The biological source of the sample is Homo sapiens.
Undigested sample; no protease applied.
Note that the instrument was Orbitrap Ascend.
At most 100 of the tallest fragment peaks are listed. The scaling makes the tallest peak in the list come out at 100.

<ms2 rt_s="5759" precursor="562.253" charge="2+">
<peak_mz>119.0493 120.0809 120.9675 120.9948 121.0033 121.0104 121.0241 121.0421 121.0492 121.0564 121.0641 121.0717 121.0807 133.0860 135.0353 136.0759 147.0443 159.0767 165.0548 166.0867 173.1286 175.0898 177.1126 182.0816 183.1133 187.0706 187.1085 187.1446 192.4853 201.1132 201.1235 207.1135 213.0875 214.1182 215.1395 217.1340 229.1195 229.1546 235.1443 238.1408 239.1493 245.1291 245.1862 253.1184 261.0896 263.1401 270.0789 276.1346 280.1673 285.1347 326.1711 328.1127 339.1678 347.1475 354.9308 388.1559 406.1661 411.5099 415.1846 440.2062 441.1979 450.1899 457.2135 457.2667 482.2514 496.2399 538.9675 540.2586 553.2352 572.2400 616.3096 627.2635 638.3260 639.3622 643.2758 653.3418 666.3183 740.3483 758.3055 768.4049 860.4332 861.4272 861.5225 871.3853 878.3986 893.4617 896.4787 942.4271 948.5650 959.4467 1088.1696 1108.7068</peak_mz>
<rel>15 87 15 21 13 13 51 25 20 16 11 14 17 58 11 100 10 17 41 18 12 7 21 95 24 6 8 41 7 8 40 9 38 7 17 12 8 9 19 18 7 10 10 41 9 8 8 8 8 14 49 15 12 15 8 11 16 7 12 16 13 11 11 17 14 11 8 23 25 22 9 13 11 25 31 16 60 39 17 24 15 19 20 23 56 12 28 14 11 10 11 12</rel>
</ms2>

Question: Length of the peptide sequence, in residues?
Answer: It has 10 residues.

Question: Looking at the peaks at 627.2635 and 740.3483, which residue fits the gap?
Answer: A difference of 113.0848 is observed; it matches leucine or isoleucine (L/I), residue mass 113.0841.

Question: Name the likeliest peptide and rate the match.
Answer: DAIDPDLMAY (0.99)

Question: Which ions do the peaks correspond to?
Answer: 136.0759 (Y immonium); 182.0816 (y1); 253.1184 (y2); 740.3483 (b7); 871.3853 (b8); 159.0767 (a2); 942.4271 (b9); 627.2635 (b6); 415.1846 (b4); 187.0706 (b2)
Probably mixed in: MHHFIPDLL, charge 2, m/z 561.79; its peaks: 245.1862 (y2); 406.1661 (b3); 457.2667 (y4); 553.2352 (b4); 666.3183 (b5); 878.3986 (b7)